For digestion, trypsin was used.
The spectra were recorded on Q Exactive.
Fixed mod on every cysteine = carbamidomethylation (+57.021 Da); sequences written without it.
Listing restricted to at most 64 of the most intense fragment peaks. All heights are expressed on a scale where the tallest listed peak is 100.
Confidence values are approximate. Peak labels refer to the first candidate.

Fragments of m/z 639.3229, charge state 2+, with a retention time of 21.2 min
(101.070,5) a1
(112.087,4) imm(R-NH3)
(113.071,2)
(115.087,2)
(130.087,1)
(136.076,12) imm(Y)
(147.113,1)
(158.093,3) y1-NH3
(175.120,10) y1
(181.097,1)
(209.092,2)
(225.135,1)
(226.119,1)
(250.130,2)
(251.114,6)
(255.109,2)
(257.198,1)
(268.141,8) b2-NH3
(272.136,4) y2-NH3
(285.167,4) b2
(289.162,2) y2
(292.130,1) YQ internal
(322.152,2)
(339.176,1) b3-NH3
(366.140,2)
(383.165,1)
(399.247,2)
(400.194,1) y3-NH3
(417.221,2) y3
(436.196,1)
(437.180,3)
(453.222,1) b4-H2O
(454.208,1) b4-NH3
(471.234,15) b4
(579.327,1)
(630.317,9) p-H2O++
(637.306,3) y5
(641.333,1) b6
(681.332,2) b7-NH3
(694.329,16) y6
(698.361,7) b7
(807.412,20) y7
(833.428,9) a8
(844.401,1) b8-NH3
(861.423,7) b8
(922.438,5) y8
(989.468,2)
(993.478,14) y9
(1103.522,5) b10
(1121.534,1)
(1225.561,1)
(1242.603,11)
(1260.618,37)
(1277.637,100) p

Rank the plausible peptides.
QRADLGGYQNR
Probability: 99%

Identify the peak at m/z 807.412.
The ion y7 accounts for m/z 807.412: the last 7 residues (LGGYQNR), charge 1+.

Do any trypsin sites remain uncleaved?
The number of missed sites is 1: after R2.

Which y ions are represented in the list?
y1, y2, y3, y5, y6, y7, y8 and y9.